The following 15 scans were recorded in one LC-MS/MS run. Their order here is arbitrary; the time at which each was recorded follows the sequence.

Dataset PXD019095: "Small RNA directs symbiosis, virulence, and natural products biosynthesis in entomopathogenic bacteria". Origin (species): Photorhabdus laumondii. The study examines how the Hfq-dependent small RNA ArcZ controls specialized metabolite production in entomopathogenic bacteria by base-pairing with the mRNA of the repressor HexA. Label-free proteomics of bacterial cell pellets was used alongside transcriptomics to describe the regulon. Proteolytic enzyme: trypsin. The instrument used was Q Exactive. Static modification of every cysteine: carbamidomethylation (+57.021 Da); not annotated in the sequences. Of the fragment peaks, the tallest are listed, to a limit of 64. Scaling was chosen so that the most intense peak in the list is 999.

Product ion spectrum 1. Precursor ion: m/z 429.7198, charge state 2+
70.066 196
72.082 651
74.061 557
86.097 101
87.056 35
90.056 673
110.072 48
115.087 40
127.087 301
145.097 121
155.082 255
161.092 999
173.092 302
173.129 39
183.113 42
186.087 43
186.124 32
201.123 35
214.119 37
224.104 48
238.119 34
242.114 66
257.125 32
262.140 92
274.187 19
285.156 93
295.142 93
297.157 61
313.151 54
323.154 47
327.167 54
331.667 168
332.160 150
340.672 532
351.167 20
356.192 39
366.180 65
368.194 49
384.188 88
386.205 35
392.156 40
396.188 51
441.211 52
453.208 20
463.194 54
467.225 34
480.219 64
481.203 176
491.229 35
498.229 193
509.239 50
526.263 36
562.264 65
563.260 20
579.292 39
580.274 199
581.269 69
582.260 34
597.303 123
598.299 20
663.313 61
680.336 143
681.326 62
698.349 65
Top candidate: GPSAANVTAA
How sure: 0.99
Ions assigned: 70.066 [imm. P], 72.082 [imm. V], 74.061 [imm. T], 87.056 [imm. N], 90.056 [y1], 127.087 [a2], 145.097 [internal-TA-CO], 155.082 [b2], 161.092 [y2], 173.092 [internal-TA], 173.129 [internal-VT-CO], 183.113 [internal-VT-H2O], 186.087 [internal-AN], 201.123 [internal-VT], 214.119 [a3], 224.104 [b3-H2O], 242.114 [b3], 257.125 [internal-AAN], 262.140 [y3], 285.156 [a4], 295.142 [b4-H2O], 313.151 [b4], 327.167 [internal-PSAA], 356.192 [a5], 366.180 [b5-H2O], 384.188 [b5], 386.205 [internal-ANVT], 441.211 [internal-PSAAN], 480.219 [b6-H2O], 481.203 [b6-NH3], 498.229 [b6], 579.292 [b7-H2O], 580.274 [b7-NH3], 581.269 [b7-NH3 M+1], 597.303 [b7], 598.299 [b7 M+1], 680.336 [b8-H2O], 681.326 [b8-NH3], 698.349 [b8]
RT: 18.0 min

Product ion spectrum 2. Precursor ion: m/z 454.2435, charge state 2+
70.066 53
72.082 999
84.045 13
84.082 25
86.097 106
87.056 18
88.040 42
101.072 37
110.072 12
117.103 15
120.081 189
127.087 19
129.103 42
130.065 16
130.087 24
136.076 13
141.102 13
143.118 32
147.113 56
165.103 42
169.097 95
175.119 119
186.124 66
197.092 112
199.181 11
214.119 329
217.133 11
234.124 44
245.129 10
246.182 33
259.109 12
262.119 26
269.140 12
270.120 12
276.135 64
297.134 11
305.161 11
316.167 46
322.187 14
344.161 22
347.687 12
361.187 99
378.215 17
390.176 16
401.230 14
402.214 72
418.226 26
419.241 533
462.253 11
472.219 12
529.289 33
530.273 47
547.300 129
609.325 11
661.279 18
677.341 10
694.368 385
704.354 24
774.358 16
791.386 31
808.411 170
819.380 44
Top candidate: VNFQPFR
How sure: 0.99
Ions assigned: 70.066 [imm. P], 72.082 [imm. V], 84.045 [imm. Q-NH3], 87.056 [imm. N], 101.072 [imm. Q], 120.081 [imm. F], 175.119 [y1], 186.124 [a2], 197.092 [b2-NH3], 214.119 [b2], 217.133 [internal-PF-CO], 234.124 [internal-NF-CO], 245.129 [internal-PF], 262.119 [internal-NF], 276.135 [internal-FQ], 305.161 [y2-NH3], 322.187 [y2], 344.161 [b3-NH3], 347.687 [y5 2+], 361.187 [b3], 390.176 [internal-NFQ], 401.230 [y3-H2O], 402.214 [y3-NH3], 419.241 [y3], 472.219 [b4-NH3], 529.289 [y4-H2O], 530.273 [y4-NH3], 547.300 [y4], 677.341 [y5-NH3], 694.368 [y5], 791.386 [y6-NH3], 808.411 [y6]
RT: 35.2 min

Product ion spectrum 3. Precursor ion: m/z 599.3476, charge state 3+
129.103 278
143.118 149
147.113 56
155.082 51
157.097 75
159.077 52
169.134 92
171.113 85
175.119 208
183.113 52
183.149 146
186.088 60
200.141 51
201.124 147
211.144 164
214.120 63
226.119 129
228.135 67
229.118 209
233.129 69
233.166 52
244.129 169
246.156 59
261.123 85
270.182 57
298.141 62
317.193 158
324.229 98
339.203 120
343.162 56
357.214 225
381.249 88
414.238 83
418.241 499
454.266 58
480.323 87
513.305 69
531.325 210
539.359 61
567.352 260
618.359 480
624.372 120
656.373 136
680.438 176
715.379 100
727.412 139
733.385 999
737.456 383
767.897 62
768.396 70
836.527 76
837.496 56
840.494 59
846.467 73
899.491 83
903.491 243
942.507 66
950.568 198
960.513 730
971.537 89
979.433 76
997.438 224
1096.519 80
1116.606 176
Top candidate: DKIPIIGVGGIDSLTAAR
How sure: 0.99
Ions assigned: 129.103 [internal-GV-CO], 143.118 [internal-IG-CO], 157.097 [internal-GV], 171.113 [internal-IG], 175.119 [y1], 183.113 [internal-SL-H2O], 183.149 [internal-IP-CO], 201.124 [internal-SL], 211.144 [internal-IP], 214.120 [internal-GVG], 226.119 [b2-H2O], 228.135 [internal-GGI], 229.118 [internal-ID], 244.129 [b2], 246.156 [y2], 270.182 [internal-IGV], 317.193 [y3], 324.229 [internal-IPI], 339.203 [b3-H2O], 343.162 [internal-GGID], 357.214 [b3], 381.249 [internal-PIIG], 418.241 [y4], 454.266 [b4], 480.323 [internal-PIIGV], 531.325 [y5], 539.359 [a5], 567.352 [b5], 618.359 [y6], 680.438 [b6], 715.379 [y7-H2O], 733.385 [y7], 737.456 [b7], 836.527 [b8], 846.467 [y8], 903.491 [y9], 942.507 [y10-H2O], 950.568 [b10], 960.513 [y10], 1116.606 [y12]
RT: 57.3 min

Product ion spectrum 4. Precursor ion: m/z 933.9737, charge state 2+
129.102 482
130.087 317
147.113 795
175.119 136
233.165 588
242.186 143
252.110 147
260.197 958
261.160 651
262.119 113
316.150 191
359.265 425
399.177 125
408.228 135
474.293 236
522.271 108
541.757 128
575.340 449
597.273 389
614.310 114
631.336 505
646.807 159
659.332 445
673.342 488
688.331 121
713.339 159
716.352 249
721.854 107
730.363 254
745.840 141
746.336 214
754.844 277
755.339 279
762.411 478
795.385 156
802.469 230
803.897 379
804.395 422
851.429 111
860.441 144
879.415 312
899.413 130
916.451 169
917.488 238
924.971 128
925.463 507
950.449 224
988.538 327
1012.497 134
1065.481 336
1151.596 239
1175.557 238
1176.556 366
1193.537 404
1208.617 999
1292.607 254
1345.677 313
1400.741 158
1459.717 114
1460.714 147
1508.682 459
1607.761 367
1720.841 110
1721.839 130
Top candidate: FLFNHGYADQVTDVLK
How sure: 0.99
Ions assigned: 129.102 [y1-H2O], 130.087 [y1-NH3], 147.113 [y1], 233.165 [a2], 242.186 [y2-H2O], 252.110 [internal-NH], 260.197 [y2], 261.160 [b2], 262.119 [internal-FN], 316.150 [internal-VTD], 359.265 [y3], 399.177 [internal-FNH], 408.228 [b3], 474.293 [y4], 522.271 [b4], 575.340 [y5], 597.273 [b10 2+], 631.336 [a5], 646.807 [b11 2+], 659.332 [b5], 673.342 [y12 2+], 688.331 [b12-H2O 2+], 716.352 [b6], 721.854 [y13-NH3 2+], 730.363 [y13 2+], 745.840 [b13-H2O 2+], 746.336 [b13-NH3 2+], 754.844 [b13 2+], 755.339 [b13 2+ M+1], 802.469 [y7], 803.897 [y14 2+], 804.395 [y14 2+ M+1], 851.429 [y15-H2O 2+], 860.441 [y15 2+], 879.415 [b7], 917.488 [y8], 924.971 [prec-H2O 2+], 925.463 [prec-NH3 2+], 950.449 [b8], 988.538 [y9], 1065.481 [b9], 1151.596 [y10], 1193.537 [b10], 1208.617 [y11], 1292.607 [b11], 1345.677 [y12], 1459.717 [y13], 1460.714 [y13 M+1], 1508.682 [b13], 1607.761 [b14], 1720.841 [b15], 1721.839 [b15 M+1]
RT: 52.6 min

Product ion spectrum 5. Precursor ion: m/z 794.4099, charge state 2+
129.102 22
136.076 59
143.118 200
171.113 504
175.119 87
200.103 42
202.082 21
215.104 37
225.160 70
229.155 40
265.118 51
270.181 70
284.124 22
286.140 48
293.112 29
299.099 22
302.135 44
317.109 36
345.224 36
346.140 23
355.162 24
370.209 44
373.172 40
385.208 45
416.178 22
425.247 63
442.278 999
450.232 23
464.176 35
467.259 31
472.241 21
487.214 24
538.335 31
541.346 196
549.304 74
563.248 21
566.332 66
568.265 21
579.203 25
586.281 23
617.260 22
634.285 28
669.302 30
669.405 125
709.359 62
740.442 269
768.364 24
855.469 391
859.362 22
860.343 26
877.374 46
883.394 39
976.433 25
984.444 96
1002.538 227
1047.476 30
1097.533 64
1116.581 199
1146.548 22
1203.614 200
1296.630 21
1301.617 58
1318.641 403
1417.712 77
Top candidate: VAVDSNFDAQVPGLR
How sure: 0.99
Ions assigned: 143.118 [a2], 171.113 [b2], 175.119 [y1], 200.103 [internal-AQ], 202.082 [internal-SN], 215.104 [internal-VD], 270.181 [b3], 284.124 [internal-VDS-H2O], 286.140 [internal-AVD], 299.099 [internal-DSN-H2O], 302.135 [internal-VDS], 317.109 [internal-DSN], 345.224 [y3], 373.172 [internal-AVDS], 385.208 [b4], 416.178 [internal-VDSN], 425.247 [y4-NH3], 442.278 [y4], 464.176 [internal-DSNF], 472.241 [b5], 541.346 [y5], 586.281 [b6], 669.405 [y6], 709.359 [y13 2+], 740.442 [y7], 855.469 [y8], 1002.538 [y9], 1047.476 [b10], 1116.581 [y10], 1146.548 [b11], 1203.614 [y11], 1301.617 [y12-NH3], 1318.641 [y12], 1417.712 [y13]
RT: 44.7 min

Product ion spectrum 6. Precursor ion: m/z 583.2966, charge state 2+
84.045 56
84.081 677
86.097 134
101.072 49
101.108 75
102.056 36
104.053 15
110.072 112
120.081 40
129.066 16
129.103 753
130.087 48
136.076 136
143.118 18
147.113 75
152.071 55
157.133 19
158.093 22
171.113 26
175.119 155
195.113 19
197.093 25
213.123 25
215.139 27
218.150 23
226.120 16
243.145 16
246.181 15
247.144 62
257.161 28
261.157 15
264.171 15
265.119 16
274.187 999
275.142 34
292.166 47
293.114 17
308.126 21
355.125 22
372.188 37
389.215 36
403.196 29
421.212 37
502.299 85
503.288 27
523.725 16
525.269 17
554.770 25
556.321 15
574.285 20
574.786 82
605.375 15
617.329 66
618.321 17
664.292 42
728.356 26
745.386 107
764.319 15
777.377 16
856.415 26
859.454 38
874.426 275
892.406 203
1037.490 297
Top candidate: KYEQDIDVR
How sure: 0.99
Ions assigned: 84.045 [imm. E-H2O], 84.081 [imm. K-NH3], 86.097 [imm. L/I], 101.072 [imm. Q], 101.108 [a1], 102.056 [imm. E], 136.076 [imm. Y], 158.093 [y1-NH3], 175.119 [y1], 257.161 [y2-NH3], 264.171 [a2], 265.119 [internal-YE-CO], 274.187 [y2], 292.166 [b2], 293.114 [internal-YE], 372.188 [y3-NH3], 389.215 [y3], 403.196 [b3-H2O], 421.212 [b3], 502.299 [y4], 574.285 [prec-H2O 2+], 574.786 [prec-NH3 2+], 617.329 [y5], 664.292 [b5], 728.356 [y6-NH3], 745.386 [y6], 777.377 [b6], 856.415 [y7-H2O], 874.426 [y7], 892.406 [b7], 1037.490 [y8]
RT: 16.8 min

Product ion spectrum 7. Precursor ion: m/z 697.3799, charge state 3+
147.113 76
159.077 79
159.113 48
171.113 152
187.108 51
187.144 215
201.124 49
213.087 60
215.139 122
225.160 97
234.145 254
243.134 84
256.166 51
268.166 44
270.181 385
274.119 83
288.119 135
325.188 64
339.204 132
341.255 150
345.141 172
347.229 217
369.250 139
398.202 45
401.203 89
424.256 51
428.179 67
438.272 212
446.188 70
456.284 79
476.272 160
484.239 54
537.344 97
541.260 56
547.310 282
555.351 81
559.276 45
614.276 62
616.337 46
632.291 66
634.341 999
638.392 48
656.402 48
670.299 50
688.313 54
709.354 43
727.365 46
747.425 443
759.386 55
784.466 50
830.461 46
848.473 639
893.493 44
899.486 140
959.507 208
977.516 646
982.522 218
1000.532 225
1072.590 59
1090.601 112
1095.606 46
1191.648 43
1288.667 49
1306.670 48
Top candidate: IGVVSVTGADTLETLSAELSK
How sure: 0.99
Ions assigned: 147.113 [y1], 159.077 [internal-TG], 159.113 [internal-VS-CO], 171.113 [b2], 187.108 [internal-VS], 187.144 [internal-TL-CO], 201.124 [internal-VT], 215.139 [internal-TL], 234.145 [y2], 243.134 [internal-LE], 256.166 [internal-GVV], 270.181 [b3], 288.119 [internal-ADT], 341.255 [a4], 345.141 [internal-TGAD], 347.229 [y3], 369.250 [b4], 401.203 [internal-ADTL], 438.272 [b5-H2O], 456.284 [b5], 476.272 [y4], 537.344 [b6-H2O], 547.310 [y5], 555.351 [b6], 616.337 [y6-H2O], 634.341 [y6], 638.392 [b7-H2O], 656.402 [b7], 709.354 [y14-NH3 2+], 747.425 [y7], 759.386 [y15-H2O 2+], 830.461 [y8-H2O], 848.473 [y8], 899.486 [b10], 959.507 [y9-H2O], 977.516 [y9], 982.522 [b11-H2O], 1000.532 [b11], 1072.590 [y10-H2O], 1090.601 [y10], 1095.606 [b12-H2O], 1191.648 [y11], 1288.667 [y12-H2O], 1306.670 [y12]
RT: 70.7 min

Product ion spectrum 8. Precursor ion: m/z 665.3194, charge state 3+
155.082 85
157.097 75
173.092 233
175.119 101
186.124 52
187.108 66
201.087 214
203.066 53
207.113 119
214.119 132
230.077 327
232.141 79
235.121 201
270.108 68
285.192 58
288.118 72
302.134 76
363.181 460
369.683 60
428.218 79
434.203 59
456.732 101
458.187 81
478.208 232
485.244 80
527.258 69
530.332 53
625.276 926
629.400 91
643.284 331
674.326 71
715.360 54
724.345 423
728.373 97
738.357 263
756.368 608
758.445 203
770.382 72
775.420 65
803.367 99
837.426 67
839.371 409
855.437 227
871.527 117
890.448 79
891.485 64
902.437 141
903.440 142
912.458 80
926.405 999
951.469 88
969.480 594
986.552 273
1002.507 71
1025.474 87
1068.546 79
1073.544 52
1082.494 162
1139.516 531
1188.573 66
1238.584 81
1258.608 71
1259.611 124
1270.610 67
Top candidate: HPGSYTIVGGVSDVFDMGR
How sure: 0.99
Ions assigned: 155.082 [internal-PG], 157.097 [internal-VG], 175.119 [y1], 187.108 [internal-VS], 203.066 [internal-SD], 214.119 [internal-VGG], 232.141 [y2], 235.121 [b2], 302.134 [internal-VSD], 363.181 [y3], 369.683 [b7-H2O 2+], 428.218 [b8 2+], 456.732 [b9 2+], 478.208 [y4], 485.244 [b10 2+], 625.276 [y5], 643.284 [b6], 724.345 [y6], 728.373 [a7], 738.357 [b7-H2O], 756.368 [b7], 837.426 [b8-H2O], 839.371 [y7], 855.437 [b8], 912.458 [b9], 926.405 [y8], 951.469 [b10-H2O], 969.480 [b10], 1025.474 [y9], 1068.546 [b11], 1082.494 [y10], 1139.516 [y11], 1238.584 [y12], 1270.610 [b13]
RT: 56.1 min

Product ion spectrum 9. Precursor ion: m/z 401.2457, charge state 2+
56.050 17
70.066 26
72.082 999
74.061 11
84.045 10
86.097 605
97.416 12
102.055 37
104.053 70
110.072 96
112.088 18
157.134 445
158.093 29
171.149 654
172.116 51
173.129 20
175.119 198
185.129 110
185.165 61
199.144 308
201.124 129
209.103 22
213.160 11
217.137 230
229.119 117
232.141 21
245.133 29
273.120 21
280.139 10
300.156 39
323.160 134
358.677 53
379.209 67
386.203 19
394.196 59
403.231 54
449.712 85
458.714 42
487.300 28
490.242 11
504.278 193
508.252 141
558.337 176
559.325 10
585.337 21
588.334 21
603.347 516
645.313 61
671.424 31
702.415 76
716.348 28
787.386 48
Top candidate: VVVTLDR
How sure: 0.99
Ions assigned: 72.082 [imm. V], 74.061 [imm. T], 86.097 [imm. L/I], 112.088 [imm. R-NH3], 158.093 [y1-NH3], 171.149 [a2], 173.129 [internal-VT-CO], 175.119 [y1], 199.144 [b2], 201.124 [internal-VT], 229.119 [internal-LD], 273.120 [y2-NH3], 386.203 [y3-NH3], 403.231 [y3], 504.278 [y4], 585.337 [y5-H2O], 603.347 [y5], 702.415 [y6]
Further peaks fit a co-eluting peptide: AIVEAAHEFGR, 3+, precursor 400.54. Ions: 185.129 [b2], 232.141 [y2], 379.209 [y3], 508.252 [y4], 645.313 [y5], 716.348 [y6], 787.386 [y7]
RT: 23.7 min

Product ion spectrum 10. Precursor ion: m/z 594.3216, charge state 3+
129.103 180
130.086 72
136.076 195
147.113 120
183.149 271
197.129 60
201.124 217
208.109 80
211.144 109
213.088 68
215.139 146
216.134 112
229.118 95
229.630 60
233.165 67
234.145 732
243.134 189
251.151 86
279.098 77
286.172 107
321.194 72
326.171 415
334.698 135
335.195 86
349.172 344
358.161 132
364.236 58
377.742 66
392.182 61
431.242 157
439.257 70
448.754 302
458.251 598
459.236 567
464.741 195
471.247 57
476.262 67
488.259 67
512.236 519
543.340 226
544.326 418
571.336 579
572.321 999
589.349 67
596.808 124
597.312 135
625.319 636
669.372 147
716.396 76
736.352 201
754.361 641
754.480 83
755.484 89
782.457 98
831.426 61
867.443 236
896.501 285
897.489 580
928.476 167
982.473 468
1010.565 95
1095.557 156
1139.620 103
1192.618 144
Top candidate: QPLHIPLDIELYDSK
How sure: 0.99
Ions assigned: 129.103 [y1-H2O], 130.086 [y1-NH3], 136.076 [imm. Y], 147.113 [y1], 183.149 [internal-PL-CO], 201.124 [internal-LD-CO], 208.109 [b2-H2O], 211.144 [internal-PL], 215.139 [internal-IE-CO], 216.134 [y2-H2O], 229.118 [internal-LD], 229.630 [b4-H2O 2+], 234.145 [y2], 243.134 [internal-IE], 251.151 [internal-LH], 279.098 [internal-YD], 286.172 [b5-H2O 2+], 321.194 [b3-H2O], 326.171 [internal-PLD], 334.698 [b6-H2O 2+], 335.195 [b6-H2O 2+ M+1], 349.172 [y3], 358.161 [internal-DIE], 364.236 [internal-LHI], 392.182 [internal-LYD], 439.257 [internal-IPLD], 448.754 [b8-H2O 2+], 458.251 [b4-H2O], 459.236 [b4-NH3], 471.247 [internal-LDIE], 476.262 [b4], 512.236 [y4], 571.336 [b5-H2O], 572.321 [b5-NH3], 589.349 [b5], 596.808 [y10 2+], 597.312 [y10 2+ M+1], 625.319 [y5], 669.372 [b6-NH3], 736.352 [y6-H2O], 754.361 [y6], 782.457 [b7-NH3], 867.443 [y7], 896.501 [b8-H2O], 897.489 [b8-NH3], 982.473 [y8], 1010.565 [b9-NH3], 1095.557 [y9], 1139.620 [b10-NH3], 1192.618 [y10]
RT: 57.3 min

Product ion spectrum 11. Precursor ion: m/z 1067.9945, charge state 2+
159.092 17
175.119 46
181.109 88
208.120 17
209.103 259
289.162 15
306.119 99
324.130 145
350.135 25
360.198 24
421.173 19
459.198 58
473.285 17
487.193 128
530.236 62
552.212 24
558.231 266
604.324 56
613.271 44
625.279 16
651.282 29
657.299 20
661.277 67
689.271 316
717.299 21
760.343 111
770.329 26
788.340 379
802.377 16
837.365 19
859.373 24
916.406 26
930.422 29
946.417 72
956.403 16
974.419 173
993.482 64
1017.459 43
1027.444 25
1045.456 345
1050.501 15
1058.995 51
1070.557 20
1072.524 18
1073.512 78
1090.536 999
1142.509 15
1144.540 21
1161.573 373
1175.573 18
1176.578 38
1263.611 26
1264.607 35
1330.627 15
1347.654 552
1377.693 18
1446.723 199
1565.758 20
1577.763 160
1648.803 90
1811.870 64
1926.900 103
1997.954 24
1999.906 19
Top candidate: HADYAMVWAPPYEMLANR
How sure: 0.99
Ions assigned: 159.092 [imm. W], 175.119 [y1], 181.109 [a2], 209.103 [b2], 289.162 [y2], 306.119 [b3-H2O], 324.130 [b3], 350.135 [internal-ADY], 360.198 [y3], 421.173 [internal-ADYA], 459.198 [a4], 473.285 [y4], 487.193 [b4], 530.236 [a5], 558.231 [b5], 604.324 [y5], 661.277 [a6], 689.271 [b6], 760.343 [a7], 770.329 [b7-H2O], 788.340 [b7], 946.417 [a8], 956.403 [b8-H2O], 974.419 [b8], 993.482 [y8], 1017.459 [a9], 1027.444 [b9-H2O], 1045.456 [b9], 1058.995 [prec-H2O 2+], 1072.524 [y9-H2O], 1073.512 [y9-NH3], 1090.536 [y9], 1142.509 [b10], 1144.540 [y10-NH3], 1161.573 [y10], 1330.627 [y11-NH3], 1347.654 [y11], 1446.723 [y12], 1577.763 [y13], 1648.803 [y14], 1811.870 [y15], 1926.900 [y16]
RT: 62.1 min

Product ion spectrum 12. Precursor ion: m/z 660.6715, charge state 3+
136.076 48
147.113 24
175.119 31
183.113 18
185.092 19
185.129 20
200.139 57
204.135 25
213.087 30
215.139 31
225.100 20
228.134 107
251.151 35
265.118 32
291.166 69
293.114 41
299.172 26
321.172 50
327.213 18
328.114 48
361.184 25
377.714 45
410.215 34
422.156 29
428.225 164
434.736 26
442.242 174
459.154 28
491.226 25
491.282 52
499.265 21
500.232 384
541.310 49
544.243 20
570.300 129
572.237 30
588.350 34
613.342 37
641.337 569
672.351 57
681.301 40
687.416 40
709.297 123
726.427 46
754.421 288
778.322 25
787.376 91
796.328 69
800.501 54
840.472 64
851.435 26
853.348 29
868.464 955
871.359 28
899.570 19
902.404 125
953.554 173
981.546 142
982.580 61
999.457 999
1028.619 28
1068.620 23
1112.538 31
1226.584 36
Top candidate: RGIDGAALNIPDDMLHSGK
How sure: 0.99
Ions assigned: 147.113 [y1], 185.092 [internal-PD-CO], 185.129 [internal-AL], 200.139 [internal-LN-CO], 204.135 [y2], 213.087 [internal-PD], 225.100 [internal-HS], 228.134 [internal-LN], 251.151 [internal-LH], 291.166 [y3], 299.172 [internal-ALN], 321.172 [b7 2+], 327.213 [b3], 328.114 [internal-PDD], 377.714 [b8 2+], 410.215 [y4-H2O], 428.225 [y4], 434.736 [b9 2+], 442.242 [b4], 459.154 [internal-PDDM], 491.226 [y9-H2O 2+], 491.282 [b10 2+], 499.265 [b5], 500.232 [y9 2+], 541.310 [y5], 570.300 [b6], 572.237 [internal-PDDML], 613.342 [a7], 641.337 [b7], 672.351 [y6], 709.297 [internal-PDDMLH], 726.427 [a8], 754.421 [b8], 787.376 [y7], 840.472 [a9], 851.435 [b9-NH3], 868.464 [b9], 902.404 [y8], 953.554 [a10], 981.546 [b10], 999.457 [y9], 1112.538 [y10], 1226.584 [y11]
RT: 43.6 min

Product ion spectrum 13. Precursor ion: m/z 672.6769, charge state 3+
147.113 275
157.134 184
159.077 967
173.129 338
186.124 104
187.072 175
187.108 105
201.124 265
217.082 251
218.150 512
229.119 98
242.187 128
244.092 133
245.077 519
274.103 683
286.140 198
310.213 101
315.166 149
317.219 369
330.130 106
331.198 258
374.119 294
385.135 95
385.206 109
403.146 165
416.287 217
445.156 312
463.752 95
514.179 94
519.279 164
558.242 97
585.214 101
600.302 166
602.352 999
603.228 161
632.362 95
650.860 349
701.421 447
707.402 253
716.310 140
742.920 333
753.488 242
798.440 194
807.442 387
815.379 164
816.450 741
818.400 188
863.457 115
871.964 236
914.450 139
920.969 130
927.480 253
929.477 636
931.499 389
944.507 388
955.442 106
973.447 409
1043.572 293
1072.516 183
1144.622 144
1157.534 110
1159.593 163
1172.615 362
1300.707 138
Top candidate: SADEEALKEVQDVGEVVAK
How sure: 0.99
Ions assigned: 147.113 [y1], 159.077 [b2], 187.072 [internal-AD], 201.124 [y2-NH3], 217.082 [internal-DE-CO], 218.150 [y2], 229.119 [internal-EV], 242.187 [internal-LK], 244.092 [internal-QD], 245.077 [internal-DE], 274.103 [b3], 286.140 [internal-VGE], 317.219 [y3], 330.130 [internal-EEA], 374.119 [internal-DEE], 385.135 [b4-H2O], 385.206 [internal-VGEV], 403.146 [b4], 416.287 [y4], 445.156 [internal-ADEE], 463.752 [y9-H2O 2+], 514.179 [b5-H2O], 585.214 [b6-H2O], 602.352 [y6], 603.228 [b6], 650.860 [y12 2+], 701.421 [y7], 707.402 [y13 2+], 716.310 [b7], 742.920 [y14 2+], 798.440 [y8-H2O], 807.442 [y15 2+], 816.450 [y8], 863.457 [y16-NH3 2+], 871.964 [y16 2+], 920.969 [y17-NH3 2+], 927.480 [y9-NH3], 929.477 [y17 2+], 944.507 [y9], 955.442 [b9-H2O], 973.447 [b9], 1043.572 [y10], 1072.516 [b10], 1172.615 [y11], 1300.707 [y12]
RT: 48.7 min

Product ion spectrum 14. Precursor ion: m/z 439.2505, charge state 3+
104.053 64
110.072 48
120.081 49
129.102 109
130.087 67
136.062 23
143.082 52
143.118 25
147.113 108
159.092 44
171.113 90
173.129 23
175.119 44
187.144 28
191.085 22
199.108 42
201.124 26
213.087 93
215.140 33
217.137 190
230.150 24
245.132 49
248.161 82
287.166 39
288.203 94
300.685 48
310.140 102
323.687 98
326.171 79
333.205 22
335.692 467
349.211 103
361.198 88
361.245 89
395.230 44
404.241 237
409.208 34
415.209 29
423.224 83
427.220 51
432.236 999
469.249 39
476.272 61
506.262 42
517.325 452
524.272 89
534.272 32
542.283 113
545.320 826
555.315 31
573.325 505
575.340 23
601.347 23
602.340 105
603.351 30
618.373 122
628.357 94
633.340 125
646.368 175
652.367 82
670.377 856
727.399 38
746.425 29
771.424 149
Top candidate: RGFAITPPDLTK
How sure: 0.99
Ions assigned: 120.081 [imm. F], 129.102 [y1-H2O], 130.087 [y1-NH3], 147.113 [y1], 171.113 [internal-TP-CO], 187.144 [internal-IT-CO], 199.108 [internal-TP], 213.087 [internal-PD], 215.140 [internal-IT], 230.150 [y2-H2O], 248.161 [y2], 287.166 [y5 2+], 310.140 [internal-PPD], 323.687 [b6 2+], 326.171 [internal-PDL], 333.205 [a3], 335.692 [y6 2+], 361.198 [b3], 361.245 [y3], 404.241 [a4], 415.209 [b4-NH3], 423.224 [internal-PPDL], 427.220 [internal-PDLT], 432.236 [b4], 469.249 [b9-H2O 2+], 476.272 [y4], 517.325 [a5], 524.272 [internal-PPDLT], 545.320 [b5], 555.315 [y5-H2O], 573.325 [y5], 618.373 [a6], 628.357 [b6-H2O], 646.368 [b6], 652.367 [y6-H2O], 670.377 [y6], 771.424 [y7]
RT: 39.1 min

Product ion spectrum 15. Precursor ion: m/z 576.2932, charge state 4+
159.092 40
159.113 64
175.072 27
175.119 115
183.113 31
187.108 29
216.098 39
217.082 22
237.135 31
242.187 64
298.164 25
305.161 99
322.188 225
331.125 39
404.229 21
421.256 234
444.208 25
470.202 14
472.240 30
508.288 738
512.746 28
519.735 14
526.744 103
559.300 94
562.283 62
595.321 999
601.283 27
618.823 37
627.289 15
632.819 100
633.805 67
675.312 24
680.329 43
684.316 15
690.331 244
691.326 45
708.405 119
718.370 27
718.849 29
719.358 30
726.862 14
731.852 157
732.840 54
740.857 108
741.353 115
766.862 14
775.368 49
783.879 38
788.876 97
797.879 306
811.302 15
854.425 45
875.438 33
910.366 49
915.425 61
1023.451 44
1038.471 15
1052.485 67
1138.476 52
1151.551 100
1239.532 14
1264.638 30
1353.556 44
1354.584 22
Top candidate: IKDDEWQHVIDTNLSSVFR
How sure: 0.99
Ions assigned: 159.092 [imm. W], 159.113 [internal-SV-CO], 175.072 [internal-SS], 175.119 [y1], 187.108 [internal-SV], 216.098 [internal-TN], 217.082 [internal-DT], 237.135 [internal-HV], 242.187 [b2], 298.164 [y5 2+], 305.161 [y2-NH3], 322.188 [y2], 331.125 [internal-DTN], 404.229 [y3-NH3], 421.256 [y3], 444.208 [internal-IDTN], 472.240 [b4], 508.288 [y4], 526.744 [b8 2+], 595.321 [y5], 601.283 [b5], 632.819 [b10 2+], 690.331 [b11 2+], 708.405 [y6], 731.852 [b12-H2O 2+], 740.857 [b12 2+], 741.353 [b12 2+ M+1], 788.876 [b13-H2O 2+], 797.879 [b13 2+], 854.425 [b14 2+], 915.425 [b7], 1052.485 [b8], 1151.551 [b9], 1264.638 [b10]
RT: 61.4 min